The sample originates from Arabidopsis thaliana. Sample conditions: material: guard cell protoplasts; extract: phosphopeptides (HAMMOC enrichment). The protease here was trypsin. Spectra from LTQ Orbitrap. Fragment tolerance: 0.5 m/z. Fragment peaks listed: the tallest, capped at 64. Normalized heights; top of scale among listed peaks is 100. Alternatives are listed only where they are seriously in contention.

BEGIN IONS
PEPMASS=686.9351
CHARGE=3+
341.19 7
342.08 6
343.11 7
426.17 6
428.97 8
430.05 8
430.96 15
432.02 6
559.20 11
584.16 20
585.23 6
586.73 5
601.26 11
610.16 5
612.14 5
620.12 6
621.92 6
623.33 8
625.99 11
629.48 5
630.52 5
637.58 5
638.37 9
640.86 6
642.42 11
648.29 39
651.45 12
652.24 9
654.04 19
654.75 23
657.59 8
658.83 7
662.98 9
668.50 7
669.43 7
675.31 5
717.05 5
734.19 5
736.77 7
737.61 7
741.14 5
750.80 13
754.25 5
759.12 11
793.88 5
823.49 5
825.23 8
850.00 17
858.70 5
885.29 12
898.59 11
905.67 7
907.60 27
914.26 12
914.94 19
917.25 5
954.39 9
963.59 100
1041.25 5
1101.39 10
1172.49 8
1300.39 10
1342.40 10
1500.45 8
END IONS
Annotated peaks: b17++ 963.59, b5 584.16, b16-H3PO4++ 850.00, b14++ 750.80, b8 885.29, b17-H3PO4++ 914.26, y4 559.20, b16++ 898.59, y6 759.12, b10 1101.39, b12 1300.39, b17-H2O++ or b9-H2O 954.39, b6-H2O 623.33, b15-H2O++ 825.23, b11 1172.49, b14 1500.45, b5 13C 585.23, b11++ 586.73, y6-H2O 741.14
ID: LLEDIGDESEAQAES(ph)EED (probable, 90%)
PTMs: phosphorylation on S15
Elemental formula: C79H124N19O43P
Precursor mass error: -0.2 ppm
Matched intensity: 41%
Bond coverage: 8 of 17
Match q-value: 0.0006
Precursor neutral mass: 2057.783 Da
Order taken from the database: L1-I5, G6-E8, S9-E10, A13-E14, S15-E16